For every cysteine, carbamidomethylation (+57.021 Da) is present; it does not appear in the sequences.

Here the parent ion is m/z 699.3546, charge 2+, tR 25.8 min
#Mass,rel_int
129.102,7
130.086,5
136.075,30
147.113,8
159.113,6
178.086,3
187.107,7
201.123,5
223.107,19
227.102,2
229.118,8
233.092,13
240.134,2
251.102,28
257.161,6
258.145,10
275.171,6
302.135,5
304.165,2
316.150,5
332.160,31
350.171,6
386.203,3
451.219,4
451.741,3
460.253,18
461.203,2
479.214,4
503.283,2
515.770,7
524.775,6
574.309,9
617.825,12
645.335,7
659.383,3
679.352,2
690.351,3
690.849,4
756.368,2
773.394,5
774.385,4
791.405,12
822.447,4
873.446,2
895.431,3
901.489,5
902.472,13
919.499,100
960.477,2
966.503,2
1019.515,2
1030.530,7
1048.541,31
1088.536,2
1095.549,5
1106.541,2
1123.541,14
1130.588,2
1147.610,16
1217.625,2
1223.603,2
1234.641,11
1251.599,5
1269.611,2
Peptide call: YSVEPYRVEQK
Match probability: 0.99
PTMs: none
Formula: C63H96N16O20
Calculated monoisotopic mass: 1396.6987 Da
Error: -2.9 ppm
Bonds covered: 9 of 10
Observed mass: 1396.695 Da
Residues the ladder does not order: V8-E9
Ions assigned:
y1-H2O	129.102
y1-NH3	130.086
Imm-Y	136.075
y1	147.113
internal-SV-CO	159.113
internal-SV	187.107
internal-VE-CO	201.123
a2	223.107
internal-EP	227.102
internal-VE	229.118
b2-H2O	233.092
b2	251.102
y2-H2O	257.161
y2-NH3	258.145
y2	275.171
internal-SVE	316.150
b3-H2O	332.160
b3	350.171
y3-H2O	386.203
a4	451.219
y7-NH3++	451.741
y7++	460.253
b4-H2O	461.203
b4	479.214
y4	503.283
y8-H2O++	515.770
y8++	524.775
y9++	574.309
y10++	617.825
internal-PYRVE	645.335
y5	659.383
parent-H2O++	690.351
parent-NH3++	690.849
internal-PYRVEQ	773.394
y6	822.447
b7	895.431
y7-H2O	901.489
y7-NH3	902.472
y7	919.499
y8-H2O	1030.530
y8	1048.541
a9	1095.549
b9	1123.541
y9-NH3	1130.588
y9	1147.610
y10-NH3	1217.625
a10	1223.603
y10	1234.641
b10	1251.599

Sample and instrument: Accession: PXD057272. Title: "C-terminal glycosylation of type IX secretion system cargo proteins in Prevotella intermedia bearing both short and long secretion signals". Source organism: Prevotella intermedia ATCC 25611 = DSM 20706. The sample: strain: ATCC 25611; medium: brain-heart infusion and tryptic soy broth with hemin, vitamin K and cysteine; time: 24 h growth. Enzymatic digestion was performed using trypsin. The mass spectrometer used for acquisition was Orbitrap Fusion Lumos.